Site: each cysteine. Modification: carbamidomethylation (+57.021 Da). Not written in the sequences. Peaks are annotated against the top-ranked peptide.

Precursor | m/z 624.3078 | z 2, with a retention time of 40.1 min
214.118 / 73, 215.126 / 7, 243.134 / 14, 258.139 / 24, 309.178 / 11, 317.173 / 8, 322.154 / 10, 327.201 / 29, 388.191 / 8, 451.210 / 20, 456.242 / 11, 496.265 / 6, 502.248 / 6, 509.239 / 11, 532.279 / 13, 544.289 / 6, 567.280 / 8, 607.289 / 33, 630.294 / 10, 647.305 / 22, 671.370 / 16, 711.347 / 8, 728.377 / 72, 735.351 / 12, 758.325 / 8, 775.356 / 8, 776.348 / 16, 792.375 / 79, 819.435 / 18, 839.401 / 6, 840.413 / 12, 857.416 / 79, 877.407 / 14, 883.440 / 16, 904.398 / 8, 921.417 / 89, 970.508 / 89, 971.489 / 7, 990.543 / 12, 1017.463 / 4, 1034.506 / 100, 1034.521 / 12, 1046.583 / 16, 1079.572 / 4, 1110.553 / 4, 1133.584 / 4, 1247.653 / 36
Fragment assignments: 1034.506 (y9), 921.417 (y8), 857.416 (y8-64), 792.375 (y7), 214.118 (b2), 728.377 (y7-64), 607.289 (y5), 327.201 (b3), 243.134 (int IE), 735.351 (y6), 456.242 (b4), 509.239 (y9-17^2+), 322.154 (y2), 567.280 (y10^2+), 904.398 (y8-17), 1017.463 (y9-17), 1133.584 (y10)
Likeliest peptide: NVIEGQGVEM(+15.99)R (confidence 99%)
Explained intensity: 59%; Backbone bonds with an ion: 7 of 10; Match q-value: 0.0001; Neutral mass: 1246.601 Da; Residues whose order the peaks leave open: G7-E9, M10-R11

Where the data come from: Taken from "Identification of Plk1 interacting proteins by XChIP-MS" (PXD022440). The material is from Xenopus laevis. The sample: material: chromatin immunoprecipitate from sperm nuclei replicated in egg extract; extract: formaldehyde cross-linked chromatin immunoprecipitation, in-gel tryptic digest. Proteolysis was carried out with trypsin. The mass spectrometer used for acquisition was TripleTOF 4600.